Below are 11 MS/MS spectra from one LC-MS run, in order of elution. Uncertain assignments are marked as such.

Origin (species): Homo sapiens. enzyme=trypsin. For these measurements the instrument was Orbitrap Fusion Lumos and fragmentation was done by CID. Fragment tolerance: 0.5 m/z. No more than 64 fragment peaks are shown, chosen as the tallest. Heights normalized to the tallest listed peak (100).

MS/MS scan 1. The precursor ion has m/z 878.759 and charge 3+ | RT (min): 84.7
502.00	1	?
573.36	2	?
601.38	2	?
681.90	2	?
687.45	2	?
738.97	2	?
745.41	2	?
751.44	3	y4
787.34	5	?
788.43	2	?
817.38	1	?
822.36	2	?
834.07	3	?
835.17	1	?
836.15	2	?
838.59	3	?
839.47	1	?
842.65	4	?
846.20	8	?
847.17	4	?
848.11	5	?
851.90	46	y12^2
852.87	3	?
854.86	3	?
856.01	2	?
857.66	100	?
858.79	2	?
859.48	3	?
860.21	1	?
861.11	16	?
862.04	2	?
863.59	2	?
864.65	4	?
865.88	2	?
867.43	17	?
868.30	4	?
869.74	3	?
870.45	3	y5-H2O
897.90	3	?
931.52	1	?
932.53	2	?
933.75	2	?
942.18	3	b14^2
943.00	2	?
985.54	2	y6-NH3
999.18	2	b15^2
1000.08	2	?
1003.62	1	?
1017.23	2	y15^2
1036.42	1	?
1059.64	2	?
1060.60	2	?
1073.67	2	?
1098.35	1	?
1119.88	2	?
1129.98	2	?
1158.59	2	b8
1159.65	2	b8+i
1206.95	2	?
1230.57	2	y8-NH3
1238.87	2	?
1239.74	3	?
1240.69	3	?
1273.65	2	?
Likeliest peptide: [TMT6plex]-LEESGWQVNNNMNHNM[Oxidation]NK[TMT6plex] selected as M+1 0.65; [TMT6plex]-LEESGWQVNNNMN[Deamidated]HNM[Oxidation]NK[TMT6plex] 0.15; [TMT6plex]-LEESGWQVNN[Deamidated]NMNHNM[Oxidation]NK[TMT6plex] 0.05
Deamidation and a 13C precursor both add about 1 Da.

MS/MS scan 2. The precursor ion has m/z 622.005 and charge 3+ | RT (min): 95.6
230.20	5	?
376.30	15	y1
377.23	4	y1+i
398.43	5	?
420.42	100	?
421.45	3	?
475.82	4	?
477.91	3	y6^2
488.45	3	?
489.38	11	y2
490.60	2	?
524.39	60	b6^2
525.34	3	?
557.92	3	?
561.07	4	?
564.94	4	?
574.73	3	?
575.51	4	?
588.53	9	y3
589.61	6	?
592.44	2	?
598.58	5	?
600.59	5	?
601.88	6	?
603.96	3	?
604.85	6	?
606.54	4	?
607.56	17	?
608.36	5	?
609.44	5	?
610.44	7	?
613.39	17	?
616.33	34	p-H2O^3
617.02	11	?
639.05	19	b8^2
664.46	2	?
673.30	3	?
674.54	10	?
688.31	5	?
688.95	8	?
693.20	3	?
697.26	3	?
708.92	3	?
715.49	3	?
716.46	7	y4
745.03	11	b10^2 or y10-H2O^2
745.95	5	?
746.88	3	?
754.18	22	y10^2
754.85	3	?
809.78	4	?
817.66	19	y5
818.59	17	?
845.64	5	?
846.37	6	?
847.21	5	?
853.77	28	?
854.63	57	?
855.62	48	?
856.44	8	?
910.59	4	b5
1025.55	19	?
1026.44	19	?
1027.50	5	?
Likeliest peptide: [TMT6plex]-QNQFYDTQVIK[TMT6plex] with a sodium ion in place of a proton (+21.982 Da) (unlocalised) 0.90

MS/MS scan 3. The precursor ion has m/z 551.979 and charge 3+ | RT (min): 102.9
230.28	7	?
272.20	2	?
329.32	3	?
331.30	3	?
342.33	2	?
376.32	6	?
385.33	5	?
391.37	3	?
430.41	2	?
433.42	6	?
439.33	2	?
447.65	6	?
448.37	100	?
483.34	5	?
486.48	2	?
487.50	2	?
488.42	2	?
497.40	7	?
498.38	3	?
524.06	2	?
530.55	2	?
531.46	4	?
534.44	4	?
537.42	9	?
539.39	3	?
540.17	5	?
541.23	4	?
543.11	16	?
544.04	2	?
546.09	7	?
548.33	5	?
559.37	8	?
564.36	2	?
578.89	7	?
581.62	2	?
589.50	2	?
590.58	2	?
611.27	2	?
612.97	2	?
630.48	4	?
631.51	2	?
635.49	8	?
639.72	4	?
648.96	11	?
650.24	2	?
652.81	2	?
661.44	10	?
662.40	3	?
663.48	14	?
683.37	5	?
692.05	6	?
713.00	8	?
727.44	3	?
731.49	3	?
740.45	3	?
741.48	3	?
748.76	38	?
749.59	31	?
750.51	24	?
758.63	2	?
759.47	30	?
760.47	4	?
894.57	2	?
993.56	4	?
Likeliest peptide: no reliable match

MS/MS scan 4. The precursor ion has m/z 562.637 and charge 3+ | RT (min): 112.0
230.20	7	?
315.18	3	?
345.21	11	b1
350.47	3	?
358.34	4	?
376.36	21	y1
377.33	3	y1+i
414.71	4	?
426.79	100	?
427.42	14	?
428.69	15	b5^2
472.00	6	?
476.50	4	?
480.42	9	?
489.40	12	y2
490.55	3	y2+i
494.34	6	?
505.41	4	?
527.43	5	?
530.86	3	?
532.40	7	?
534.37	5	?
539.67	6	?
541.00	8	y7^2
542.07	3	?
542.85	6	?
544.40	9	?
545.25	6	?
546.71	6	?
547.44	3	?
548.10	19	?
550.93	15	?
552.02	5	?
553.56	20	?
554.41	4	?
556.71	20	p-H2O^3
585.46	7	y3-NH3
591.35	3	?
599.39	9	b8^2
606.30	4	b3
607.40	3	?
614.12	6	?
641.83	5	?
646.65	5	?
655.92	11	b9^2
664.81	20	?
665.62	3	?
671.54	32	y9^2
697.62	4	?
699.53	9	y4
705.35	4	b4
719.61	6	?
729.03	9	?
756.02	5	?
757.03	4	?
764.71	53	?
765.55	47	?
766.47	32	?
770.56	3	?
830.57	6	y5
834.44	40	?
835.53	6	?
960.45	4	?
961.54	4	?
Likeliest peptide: [TMT6plex]-DC[Carbamidomethyl]TVEMPILK[TMT6plex] and a sodium ion in place of a proton (+21.982 Da), position not fixed by the fragments 0.90

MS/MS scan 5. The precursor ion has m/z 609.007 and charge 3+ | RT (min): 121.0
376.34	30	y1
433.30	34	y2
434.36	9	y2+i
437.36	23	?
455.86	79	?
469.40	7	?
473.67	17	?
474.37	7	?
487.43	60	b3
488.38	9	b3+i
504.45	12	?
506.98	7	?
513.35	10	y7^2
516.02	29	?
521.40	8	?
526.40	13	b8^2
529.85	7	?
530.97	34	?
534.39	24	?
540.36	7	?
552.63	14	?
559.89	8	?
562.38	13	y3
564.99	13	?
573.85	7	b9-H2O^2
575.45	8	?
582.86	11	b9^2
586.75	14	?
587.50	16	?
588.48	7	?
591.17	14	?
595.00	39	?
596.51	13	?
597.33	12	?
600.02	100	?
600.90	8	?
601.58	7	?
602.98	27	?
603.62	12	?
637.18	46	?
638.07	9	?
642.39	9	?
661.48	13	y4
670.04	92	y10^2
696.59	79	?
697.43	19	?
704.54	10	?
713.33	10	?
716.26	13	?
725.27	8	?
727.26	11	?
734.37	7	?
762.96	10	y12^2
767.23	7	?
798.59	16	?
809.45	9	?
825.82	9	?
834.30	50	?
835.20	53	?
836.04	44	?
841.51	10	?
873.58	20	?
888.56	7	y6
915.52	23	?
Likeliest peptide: [TMT6plex]-AADISLDNLVEGK[TMT6plex] and a sodium ion in place of a proton (+21.982 Da), position not fixed by the fragments 0.90

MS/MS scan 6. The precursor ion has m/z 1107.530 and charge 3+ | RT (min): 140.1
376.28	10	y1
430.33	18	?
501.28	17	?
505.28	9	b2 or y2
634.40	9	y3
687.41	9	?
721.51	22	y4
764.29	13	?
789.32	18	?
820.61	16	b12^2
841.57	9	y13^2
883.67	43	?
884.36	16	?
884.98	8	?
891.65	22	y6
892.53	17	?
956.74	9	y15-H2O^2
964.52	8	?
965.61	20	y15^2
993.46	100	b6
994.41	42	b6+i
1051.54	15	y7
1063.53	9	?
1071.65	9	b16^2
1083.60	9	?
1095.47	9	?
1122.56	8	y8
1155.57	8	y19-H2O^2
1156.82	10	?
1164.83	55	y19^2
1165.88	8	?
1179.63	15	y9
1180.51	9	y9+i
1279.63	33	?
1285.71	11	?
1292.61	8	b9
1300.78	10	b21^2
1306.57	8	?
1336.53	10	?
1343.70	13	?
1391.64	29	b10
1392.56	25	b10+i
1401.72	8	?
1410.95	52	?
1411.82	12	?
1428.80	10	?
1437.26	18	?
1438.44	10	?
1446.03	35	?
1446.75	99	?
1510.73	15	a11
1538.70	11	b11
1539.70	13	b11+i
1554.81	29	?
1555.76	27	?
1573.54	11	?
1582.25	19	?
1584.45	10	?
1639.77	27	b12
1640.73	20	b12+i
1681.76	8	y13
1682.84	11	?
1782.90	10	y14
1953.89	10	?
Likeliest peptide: [TMT6plex]-C[Carbamidomethyl]DYEN[Ammonia-loss]VPTTVFTPLEYGAC[Carbamidomethyl]GLSEEK[TMT6plex] 0.70

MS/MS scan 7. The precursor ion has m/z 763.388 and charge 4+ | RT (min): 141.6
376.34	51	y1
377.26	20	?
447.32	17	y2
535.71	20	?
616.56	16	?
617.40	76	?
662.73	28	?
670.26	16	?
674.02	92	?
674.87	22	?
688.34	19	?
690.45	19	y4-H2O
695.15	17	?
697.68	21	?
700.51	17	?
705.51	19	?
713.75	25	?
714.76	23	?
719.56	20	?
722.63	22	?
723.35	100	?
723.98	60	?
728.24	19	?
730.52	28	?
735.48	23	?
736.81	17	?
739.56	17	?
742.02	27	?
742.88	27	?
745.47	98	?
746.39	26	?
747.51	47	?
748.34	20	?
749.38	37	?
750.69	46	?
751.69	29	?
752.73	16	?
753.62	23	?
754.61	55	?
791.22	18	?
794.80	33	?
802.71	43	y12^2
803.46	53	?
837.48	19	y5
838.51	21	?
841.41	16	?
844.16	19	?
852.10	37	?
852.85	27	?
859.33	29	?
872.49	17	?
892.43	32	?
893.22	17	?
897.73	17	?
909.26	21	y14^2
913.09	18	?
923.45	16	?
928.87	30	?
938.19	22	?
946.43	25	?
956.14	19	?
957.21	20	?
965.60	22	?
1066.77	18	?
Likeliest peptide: [TMT6plex]-M[Oxidation]LC[Carbamidomethyl]EQYYLVAPELEVEEFNAK[TMT6plex] selected as M+1 0.80

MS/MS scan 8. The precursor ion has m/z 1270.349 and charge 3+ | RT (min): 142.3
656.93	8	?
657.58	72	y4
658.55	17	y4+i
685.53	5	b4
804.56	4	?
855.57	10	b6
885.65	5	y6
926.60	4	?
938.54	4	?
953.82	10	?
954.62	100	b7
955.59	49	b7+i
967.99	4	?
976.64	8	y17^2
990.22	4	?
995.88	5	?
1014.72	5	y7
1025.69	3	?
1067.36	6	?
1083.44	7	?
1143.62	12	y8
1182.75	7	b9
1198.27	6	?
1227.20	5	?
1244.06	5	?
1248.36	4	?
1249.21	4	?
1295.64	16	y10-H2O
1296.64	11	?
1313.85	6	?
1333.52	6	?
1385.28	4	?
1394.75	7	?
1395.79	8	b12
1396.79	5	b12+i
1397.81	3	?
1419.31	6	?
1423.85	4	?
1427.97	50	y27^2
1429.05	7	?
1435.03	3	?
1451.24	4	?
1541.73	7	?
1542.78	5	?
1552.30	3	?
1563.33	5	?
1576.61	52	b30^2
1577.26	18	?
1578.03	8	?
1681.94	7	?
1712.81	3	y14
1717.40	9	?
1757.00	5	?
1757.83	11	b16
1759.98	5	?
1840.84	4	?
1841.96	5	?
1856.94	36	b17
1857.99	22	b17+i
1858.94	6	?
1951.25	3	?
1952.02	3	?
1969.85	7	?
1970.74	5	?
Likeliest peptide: [TMT6plex]-IQDVGLVPMGGVM[Oxidation]SGAVPAAAAQEAVEEDIPIAK[TMT6plex] selected as M+1 0.85
Monoisotopic mass: 3807.0204 Da
Intensity explained: 66%
Bonds covered: 12 of 33

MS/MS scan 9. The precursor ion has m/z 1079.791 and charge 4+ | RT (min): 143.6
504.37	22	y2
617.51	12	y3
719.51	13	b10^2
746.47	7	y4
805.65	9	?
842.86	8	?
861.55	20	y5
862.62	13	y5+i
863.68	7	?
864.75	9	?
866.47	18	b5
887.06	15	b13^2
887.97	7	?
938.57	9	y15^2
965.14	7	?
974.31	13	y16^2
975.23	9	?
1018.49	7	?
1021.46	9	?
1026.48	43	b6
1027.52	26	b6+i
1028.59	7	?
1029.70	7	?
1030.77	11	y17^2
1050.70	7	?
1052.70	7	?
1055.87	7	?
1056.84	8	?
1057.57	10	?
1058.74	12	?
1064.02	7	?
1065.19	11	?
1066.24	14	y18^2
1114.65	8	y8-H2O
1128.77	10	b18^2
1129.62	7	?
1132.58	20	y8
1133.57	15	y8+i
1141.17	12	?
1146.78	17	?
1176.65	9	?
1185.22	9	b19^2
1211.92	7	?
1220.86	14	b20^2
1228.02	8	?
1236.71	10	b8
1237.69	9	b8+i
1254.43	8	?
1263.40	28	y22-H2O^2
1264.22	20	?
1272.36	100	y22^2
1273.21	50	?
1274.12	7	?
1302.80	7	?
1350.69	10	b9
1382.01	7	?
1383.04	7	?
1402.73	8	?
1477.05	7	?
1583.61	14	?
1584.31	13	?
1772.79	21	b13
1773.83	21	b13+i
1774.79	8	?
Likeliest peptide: [TMT6plex]-EVNYMC[Carbamidomethyl]PLNSDGYPDSLALANNSTLTIGTIDEIQK[TMT6plex] selected as M+1 0.75

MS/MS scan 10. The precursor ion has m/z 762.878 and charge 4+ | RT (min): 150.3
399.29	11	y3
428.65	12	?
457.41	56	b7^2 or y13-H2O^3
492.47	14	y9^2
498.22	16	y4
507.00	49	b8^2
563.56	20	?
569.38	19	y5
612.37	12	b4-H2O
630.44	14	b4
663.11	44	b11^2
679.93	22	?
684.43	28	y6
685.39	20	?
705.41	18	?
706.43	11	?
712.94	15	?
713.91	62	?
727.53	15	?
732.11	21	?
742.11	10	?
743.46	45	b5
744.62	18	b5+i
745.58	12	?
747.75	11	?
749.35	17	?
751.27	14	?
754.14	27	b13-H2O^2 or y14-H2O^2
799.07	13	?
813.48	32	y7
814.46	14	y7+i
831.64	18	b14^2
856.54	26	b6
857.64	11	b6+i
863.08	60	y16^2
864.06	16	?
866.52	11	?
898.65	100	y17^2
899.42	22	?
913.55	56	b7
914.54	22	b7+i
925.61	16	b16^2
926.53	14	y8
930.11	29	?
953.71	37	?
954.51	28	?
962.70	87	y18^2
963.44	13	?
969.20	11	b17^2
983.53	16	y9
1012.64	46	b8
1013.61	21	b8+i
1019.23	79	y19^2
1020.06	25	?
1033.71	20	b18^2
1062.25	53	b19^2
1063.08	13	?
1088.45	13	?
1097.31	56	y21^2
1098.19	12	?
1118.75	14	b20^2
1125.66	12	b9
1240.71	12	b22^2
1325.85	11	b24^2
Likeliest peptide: [TMT6plex]-DPTSLLGVLQAEADSTSEGLEDAVHSR plus a sodium ion in place of a proton (+21.982 Da), site not determined 0.90

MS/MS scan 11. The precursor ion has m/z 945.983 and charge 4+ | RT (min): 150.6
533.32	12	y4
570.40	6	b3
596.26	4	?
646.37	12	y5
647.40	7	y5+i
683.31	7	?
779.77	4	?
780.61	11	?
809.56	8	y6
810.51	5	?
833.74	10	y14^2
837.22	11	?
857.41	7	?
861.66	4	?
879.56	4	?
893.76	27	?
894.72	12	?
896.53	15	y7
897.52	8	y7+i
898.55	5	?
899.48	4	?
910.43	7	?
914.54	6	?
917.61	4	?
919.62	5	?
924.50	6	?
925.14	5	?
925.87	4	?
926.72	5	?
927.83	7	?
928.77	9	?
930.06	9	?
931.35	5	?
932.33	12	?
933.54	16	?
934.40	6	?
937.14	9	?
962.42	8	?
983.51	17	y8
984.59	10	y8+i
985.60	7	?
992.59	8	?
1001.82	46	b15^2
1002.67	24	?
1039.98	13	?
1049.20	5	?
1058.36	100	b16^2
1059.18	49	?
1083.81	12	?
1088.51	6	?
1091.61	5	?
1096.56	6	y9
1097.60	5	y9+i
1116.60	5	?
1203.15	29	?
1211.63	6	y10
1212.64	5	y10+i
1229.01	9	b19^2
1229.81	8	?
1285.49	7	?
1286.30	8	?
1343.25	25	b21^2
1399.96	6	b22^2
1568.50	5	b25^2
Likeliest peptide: [TMT6plex]-ILNDVQDRFEVN[Deamidated]ISELPDEIDISSYIEQTR 0.45; [TMT6plex]-ILNDVQDRFEVNISELPDEIDISSYIEQTR selected as M+1 0.25; [TMT6plex]-ILNDVQ[Deamidated]DRFEVNISELPDEIDISSYIEQTR 0.15; [TMT6plex]-ILN[Deamidated]DVQDRFEVNISELPDEIDISSYIEQTR 0.10